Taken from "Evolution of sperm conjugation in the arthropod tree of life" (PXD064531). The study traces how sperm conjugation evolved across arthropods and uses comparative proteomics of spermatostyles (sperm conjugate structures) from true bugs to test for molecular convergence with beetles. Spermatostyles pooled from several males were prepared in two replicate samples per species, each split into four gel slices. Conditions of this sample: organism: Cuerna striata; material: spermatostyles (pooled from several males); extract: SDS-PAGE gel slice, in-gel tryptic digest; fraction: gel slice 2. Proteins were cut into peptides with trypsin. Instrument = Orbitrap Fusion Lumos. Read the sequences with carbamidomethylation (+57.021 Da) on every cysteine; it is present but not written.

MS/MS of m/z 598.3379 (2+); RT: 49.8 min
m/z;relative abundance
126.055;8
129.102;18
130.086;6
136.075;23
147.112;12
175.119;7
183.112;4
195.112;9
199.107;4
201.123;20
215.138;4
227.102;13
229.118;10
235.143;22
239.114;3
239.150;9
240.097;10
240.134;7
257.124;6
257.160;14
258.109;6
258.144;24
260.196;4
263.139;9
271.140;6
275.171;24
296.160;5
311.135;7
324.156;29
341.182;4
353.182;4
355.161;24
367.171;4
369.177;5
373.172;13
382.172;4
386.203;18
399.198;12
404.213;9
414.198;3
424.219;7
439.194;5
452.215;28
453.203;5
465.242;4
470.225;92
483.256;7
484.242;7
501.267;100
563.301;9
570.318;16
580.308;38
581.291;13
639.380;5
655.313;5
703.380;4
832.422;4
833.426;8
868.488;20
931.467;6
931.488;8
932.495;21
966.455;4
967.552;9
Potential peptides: {"EVVTQHLELK": 0.90}
Modified residues: none
Elemental formula: C53H90N14O17
Calculated mass: 1194.6608 Da
Mass error: +0.3 ppm
Matched intensity: 12%
Bonds covered: 5 of 9
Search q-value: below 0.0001
Observed mass: 1194.661 Da
Order not shown by the fragments: E1-V2, T4-Q5, H6-E8
Fragment matches: {"y(1)-H2O+": 129.102, "y(1)-NH3+": 130.086, "y(1)+": 147.112, "a(2)+": 201.123, "b(2)+": 229.118, "y(2)+": 260.196, "y(5)+": 639.380, "y(7)+": 868.488, "y(8)+": 967.552}